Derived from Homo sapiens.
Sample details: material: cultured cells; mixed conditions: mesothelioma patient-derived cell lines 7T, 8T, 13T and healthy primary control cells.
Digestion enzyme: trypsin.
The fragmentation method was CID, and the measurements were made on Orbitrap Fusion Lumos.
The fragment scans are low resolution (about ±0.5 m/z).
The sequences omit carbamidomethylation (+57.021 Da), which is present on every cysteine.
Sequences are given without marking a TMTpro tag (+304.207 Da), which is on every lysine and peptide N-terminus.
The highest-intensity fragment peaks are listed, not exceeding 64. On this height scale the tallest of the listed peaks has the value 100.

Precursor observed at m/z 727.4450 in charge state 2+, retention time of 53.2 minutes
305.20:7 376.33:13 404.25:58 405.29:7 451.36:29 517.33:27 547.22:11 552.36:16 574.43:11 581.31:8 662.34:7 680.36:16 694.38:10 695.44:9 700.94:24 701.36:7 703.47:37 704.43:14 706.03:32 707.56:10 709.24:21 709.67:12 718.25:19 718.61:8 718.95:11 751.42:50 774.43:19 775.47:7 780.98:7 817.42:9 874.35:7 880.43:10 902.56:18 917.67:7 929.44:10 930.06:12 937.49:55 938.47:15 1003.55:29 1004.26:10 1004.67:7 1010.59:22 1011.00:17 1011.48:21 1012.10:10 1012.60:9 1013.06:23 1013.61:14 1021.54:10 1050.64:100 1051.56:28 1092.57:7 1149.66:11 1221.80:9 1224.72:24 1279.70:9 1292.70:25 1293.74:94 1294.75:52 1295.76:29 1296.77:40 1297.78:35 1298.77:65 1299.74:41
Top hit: VLGEAQTK
Assignment confidence: 0.99
Formula: C52[13C]14H114N12[15N]4O19
Theoretical neutral mass: 1452.8797 Da
Share of listed intensity explained: 41%
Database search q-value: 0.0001
Source protein: Myb-binding protein 1A (MYBBP1A, Q9BQG0)
Species: Homo sapiens
Precursor neutral mass: 1452.875 Da
Assigned peaks:
305.20 7 ?
376.33 13 a1 or y4 2+
404.25 58 b1
405.29 7 b1 M+1
451.36 29 y1
517.33 27 b2
547.22 11 ?
552.36 16 y2
574.43 11 b3
581.31 8 ?
662.34 7 y3-H2O
680.36 16 y3
694.38 10 ?
695.44 9 ?
700.94 24 ?
701.36 7 ?
703.47 37 b4
704.43 14 b4 M+1
706.03 32 ?
707.56 10 ?
709.24 21 ?
709.67 12 ?
718.25 19 ?
718.61 8 precursor-H2O 2+
718.95 11 ?
751.42 50 y4
774.43 19 b5
775.47 7 b5 M+1
780.98 7 ?
817.42 9 ?
874.35 7 ?
880.43 10 y5
902.56 18 b6
917.67 7 ?
929.44 10 ?
930.06 12 ?
937.49 55 y6
938.47 15 y6 M+1
1003.55 29 b7
1004.26 10 ?
1004.67 7 ?
1010.59 22 ?
1011.00 17 ?
1011.48 21 ?
1012.10 10 ?
1012.60 9 ?
1013.06 23 ?
1013.61 14 ?
1021.54 10 ?
1050.64 100 y7
1051.56 28 y7 M+1
1092.57 7 ?
1149.66 11 ?
1221.80 9 ?
1224.72 24 ?
1279.70 9 ?
1292.70 25 ?
1293.74 94 ?
1294.75 52 ?
1295.76 29 ?
1296.77 40 ?
1297.78 35 ?
1298.77 65 ?
1299.74 41 ?